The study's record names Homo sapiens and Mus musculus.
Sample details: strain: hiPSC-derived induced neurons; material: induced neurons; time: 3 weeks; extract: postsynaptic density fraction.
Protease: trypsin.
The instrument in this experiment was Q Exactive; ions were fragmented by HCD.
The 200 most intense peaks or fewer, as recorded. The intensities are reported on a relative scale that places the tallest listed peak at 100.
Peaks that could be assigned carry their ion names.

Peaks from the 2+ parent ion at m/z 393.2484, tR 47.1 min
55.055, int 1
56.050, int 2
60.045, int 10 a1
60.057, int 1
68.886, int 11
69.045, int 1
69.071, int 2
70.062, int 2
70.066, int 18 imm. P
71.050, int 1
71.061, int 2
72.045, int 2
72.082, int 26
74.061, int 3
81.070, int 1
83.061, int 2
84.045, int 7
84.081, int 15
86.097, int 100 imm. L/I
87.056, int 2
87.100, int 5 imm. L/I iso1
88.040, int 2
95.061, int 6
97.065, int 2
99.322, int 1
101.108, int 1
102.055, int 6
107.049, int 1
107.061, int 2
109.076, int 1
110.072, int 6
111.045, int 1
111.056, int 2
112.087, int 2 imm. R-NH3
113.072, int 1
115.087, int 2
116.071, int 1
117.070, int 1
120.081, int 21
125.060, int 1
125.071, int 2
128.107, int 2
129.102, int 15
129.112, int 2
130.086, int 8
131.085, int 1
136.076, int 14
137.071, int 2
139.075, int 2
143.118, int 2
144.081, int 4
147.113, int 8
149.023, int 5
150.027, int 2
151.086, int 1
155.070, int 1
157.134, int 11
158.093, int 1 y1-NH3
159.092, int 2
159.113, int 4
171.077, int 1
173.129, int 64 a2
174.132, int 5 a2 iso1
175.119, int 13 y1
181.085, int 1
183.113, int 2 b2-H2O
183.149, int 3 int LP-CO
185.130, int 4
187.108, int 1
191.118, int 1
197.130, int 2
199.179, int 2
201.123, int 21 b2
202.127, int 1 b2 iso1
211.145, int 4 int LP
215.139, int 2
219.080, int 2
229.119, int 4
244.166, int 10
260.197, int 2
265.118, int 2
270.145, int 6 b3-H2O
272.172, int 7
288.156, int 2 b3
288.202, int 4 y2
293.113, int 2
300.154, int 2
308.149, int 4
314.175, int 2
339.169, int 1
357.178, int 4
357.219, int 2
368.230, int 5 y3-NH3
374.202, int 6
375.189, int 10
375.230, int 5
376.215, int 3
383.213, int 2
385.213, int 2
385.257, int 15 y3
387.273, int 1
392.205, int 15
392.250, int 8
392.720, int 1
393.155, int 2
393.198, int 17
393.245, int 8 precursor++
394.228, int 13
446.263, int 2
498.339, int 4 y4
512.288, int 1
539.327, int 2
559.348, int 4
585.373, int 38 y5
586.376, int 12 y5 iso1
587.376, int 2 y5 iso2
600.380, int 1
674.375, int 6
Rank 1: SLSLPIR, probability 0.95
Modifications: none
Formula: C35H64N10O10
Theoretical neutral mass: 784.4807 Da
Share of listed intensity explained: 47%
Bond coverage: 5 of 6
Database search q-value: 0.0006
Precursor neutral mass: 784.482 Da
Order taken from the database: S1-L2